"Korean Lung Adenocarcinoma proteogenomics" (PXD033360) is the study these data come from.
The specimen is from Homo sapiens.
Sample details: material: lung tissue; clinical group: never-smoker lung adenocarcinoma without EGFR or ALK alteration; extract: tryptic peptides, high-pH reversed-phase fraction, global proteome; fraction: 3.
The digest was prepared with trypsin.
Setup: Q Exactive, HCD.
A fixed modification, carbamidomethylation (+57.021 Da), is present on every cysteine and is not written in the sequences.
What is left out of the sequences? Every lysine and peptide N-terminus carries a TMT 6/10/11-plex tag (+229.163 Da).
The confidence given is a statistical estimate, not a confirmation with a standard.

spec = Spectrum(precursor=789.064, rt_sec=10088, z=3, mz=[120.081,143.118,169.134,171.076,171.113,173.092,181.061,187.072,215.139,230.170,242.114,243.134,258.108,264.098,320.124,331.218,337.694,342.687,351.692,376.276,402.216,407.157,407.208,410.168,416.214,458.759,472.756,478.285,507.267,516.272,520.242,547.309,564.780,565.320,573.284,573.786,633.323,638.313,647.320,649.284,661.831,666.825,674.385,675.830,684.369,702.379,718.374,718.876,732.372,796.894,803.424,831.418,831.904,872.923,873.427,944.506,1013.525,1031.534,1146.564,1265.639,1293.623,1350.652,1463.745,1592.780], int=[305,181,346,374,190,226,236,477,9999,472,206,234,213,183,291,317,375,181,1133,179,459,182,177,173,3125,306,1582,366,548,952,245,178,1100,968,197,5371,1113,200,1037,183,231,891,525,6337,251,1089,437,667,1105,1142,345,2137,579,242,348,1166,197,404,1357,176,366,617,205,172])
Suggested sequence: TFSHELSDFGLESTAGEIPV (99%)
Mods: only the fixed ones; Formula: C103[13C]4H162N23[15N]O36; Calculated monoisotopic mass: 2364.1688 Da; Explained intensity: 87%; Bond coverage: 13 of 19; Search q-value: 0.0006; Protein match: Protein disulfide-isomerase A3 (PDIA3, P30101); Protein positions: 306-325; Species: Homo sapiens; Measured neutral mass: 2364.170 Da; Termini: one end was not made by the enzyme
Annotated peaks: F immonium (120.081), internal GL-28 (143.118), internal GL (171.113), internal TA (173.092), internal GE (187.072), y2 (215.139), intact tag (230.170), internal EL (243.134), internal AGE (258.108), internal DFG (320.124), b1 (331.218), b4-18^2 (342.687), b4^2 (351.692), internal SDFG (407.157), b5-18^2 (407.208), b5^2 (416.214), b6^2 (472.756), b2 (478.285), b7-18^2 (507.267), b7^2 (516.272), b3-18 (547.309), b8-18^2 (564.780), b3 (565.320), b8^2 (573.786), b9-18^2 (638.313), b9^2 (647.320), b10-18^2 (666.825), a4 (674.385), b10^2 (675.830), b4-18 (684.369), b4 (702.379), b11^2 (732.372), b12^2 (796.894), a5 (803.424), b5 (831.418), b6 (944.506), b7-18 (1013.525), b7 (1031.534), b8 (1146.564), a9 (1265.639), b9 (1293.623), b10 (1350.652), b11 (1463.745), b12 (1592.780)